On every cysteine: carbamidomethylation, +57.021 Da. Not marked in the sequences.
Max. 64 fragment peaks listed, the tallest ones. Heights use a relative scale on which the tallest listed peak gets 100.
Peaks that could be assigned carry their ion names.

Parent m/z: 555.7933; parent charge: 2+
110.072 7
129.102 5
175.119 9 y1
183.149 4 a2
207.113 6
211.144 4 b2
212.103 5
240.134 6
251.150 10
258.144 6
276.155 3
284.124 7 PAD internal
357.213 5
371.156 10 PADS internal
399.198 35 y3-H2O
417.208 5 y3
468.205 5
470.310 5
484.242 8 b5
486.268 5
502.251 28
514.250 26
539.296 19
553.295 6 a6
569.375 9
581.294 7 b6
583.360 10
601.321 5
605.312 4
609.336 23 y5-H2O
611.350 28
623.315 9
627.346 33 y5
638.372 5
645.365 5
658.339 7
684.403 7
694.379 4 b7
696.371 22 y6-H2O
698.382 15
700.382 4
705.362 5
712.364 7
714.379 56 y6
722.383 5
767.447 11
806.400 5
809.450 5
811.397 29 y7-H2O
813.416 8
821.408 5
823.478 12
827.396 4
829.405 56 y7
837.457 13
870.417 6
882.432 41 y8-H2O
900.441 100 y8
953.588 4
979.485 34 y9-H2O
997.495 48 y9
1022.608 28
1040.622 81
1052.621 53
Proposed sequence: LPADSPIP[Oxidation]ER
Confidence in the match: moderate, 70%
Other candidates: another sequence or form - very weak, 30%

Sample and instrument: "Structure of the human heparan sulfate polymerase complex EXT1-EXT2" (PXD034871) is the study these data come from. Species sampled: Homo sapiens. Experimental condition: strain: FreeStyle 293-F; material: purified recombinant protein complex (EXT1-EXT2); genotype: co-expression of N-terminally truncated EXT1 and EXT2 (His-tagged, secreted); extract: in-gel trypsin digest. The peptides result from digestion with trypsin. Measured on Q Exactive.